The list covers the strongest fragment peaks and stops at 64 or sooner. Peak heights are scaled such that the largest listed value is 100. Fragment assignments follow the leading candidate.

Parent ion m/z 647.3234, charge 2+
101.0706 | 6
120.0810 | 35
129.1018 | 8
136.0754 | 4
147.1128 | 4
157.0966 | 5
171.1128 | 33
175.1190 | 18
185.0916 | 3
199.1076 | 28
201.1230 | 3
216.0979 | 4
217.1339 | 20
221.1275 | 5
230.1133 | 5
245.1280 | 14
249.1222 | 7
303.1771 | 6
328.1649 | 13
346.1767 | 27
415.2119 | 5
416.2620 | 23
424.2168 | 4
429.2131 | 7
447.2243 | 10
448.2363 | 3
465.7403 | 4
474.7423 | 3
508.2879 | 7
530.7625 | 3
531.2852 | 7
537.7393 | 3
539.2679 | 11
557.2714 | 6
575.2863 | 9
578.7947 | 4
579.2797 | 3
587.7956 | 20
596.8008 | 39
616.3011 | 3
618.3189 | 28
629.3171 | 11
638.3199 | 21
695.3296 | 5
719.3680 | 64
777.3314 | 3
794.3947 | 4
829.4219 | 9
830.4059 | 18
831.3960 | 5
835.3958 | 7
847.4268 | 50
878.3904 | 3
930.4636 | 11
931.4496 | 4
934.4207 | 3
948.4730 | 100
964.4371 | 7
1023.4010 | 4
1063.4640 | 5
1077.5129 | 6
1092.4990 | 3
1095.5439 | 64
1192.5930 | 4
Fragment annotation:
y1 175.1190
y2 303.1771
y3 416.2620
y4 531.2852
y5 618.3189
y6 719.3680
y7 847.4268
y7 2+ 424.2168
y8 948.4730
y8 2+ 474.7423
y9 1095.5439
y10 1192.5930
y10 2+ 596.8008
b2 199.1076
b3 346.1767
b4 447.2243
b5 575.2863
b8 878.3904
y7-H2O 829.4219
y7-NH3 830.4059
y7-H2O 2+ 415.2119
y8-H2O 930.4636
y8-NH3 931.4496
y8-H2O 2+ 465.7403
y9-H2O 2+ 539.2679
y10-H2O 2+ 587.7956
b3-H2O 328.1649
b4-H2O 429.2131
b5-H2O 557.2714
a2 171.1128
prec-H2O 2+ 638.3199
int PF-CO 217.1339
int FT-CO 221.1275
int TQ 230.1133
int PF 245.1280
int FT 249.1222
imm Q 101.0706
imm F 120.0810
Candidate sequences:
  TPFTQTSDLQR (99%)
Modified residues: none
Theoretical neutral mass: 1292.6361 Da
Cleavages seen: 10 of 10
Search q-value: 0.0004
Organism: Homo sapiens

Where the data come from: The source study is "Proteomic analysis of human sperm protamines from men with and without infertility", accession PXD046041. This sample is of Homo sapiens origin. The sample: material: sperm; extract: acid-extracted protamines, gel bands of protamine 1 and 2. Proteolytic enzyme: trypsin. Mass spectrometer: Orbitrap Fusion Lumos.